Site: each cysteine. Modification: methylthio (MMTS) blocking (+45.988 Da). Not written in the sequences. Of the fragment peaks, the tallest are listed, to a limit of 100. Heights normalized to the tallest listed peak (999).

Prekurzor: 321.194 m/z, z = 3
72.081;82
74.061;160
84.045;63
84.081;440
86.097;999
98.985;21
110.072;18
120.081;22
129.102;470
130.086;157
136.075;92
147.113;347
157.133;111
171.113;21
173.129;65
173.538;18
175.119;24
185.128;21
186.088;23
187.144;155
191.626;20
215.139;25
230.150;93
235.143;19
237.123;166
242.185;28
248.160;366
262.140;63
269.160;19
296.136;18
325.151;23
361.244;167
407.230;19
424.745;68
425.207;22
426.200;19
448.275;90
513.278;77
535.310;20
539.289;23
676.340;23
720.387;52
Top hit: LKANSSITK
Confidence in the match: 99%
Modified residues: none
Theoretical neutral mass: 960.5604 Da
Intensity explained: 77%
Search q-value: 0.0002
Protein match: Ribosome-associated complex subunit SSZ1 (SSZ1, P38788)
Location: 262-270
Neutral mass: 960.560 Da
Residues the ladder does not order: A3-N4
Fragment assignments:
mz,ion
86.097,imm. L/I
129.102,y1-H2O
84.081,imm. K-NH3
248.160,y2
147.113,y1
361.244,y3
74.061,y1++
130.086,y1-NH3
187.144,int. IT-CO
230.150,y2-H2O
448.275,y4
424.745,y8++
720.387,y7
242.185,b2
215.139,int. IT
186.088,int. AN
535.310,y5

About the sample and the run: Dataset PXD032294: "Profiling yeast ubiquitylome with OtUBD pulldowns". In terms of species, the sample is from Saccharomyces cerevisiae. Sample details: material: whole cell lysate, affinity pulldown eluate; medium: YPD; time: mid-exponential phase. The protease used was trypsin. Acquisition was done on Q Exactive.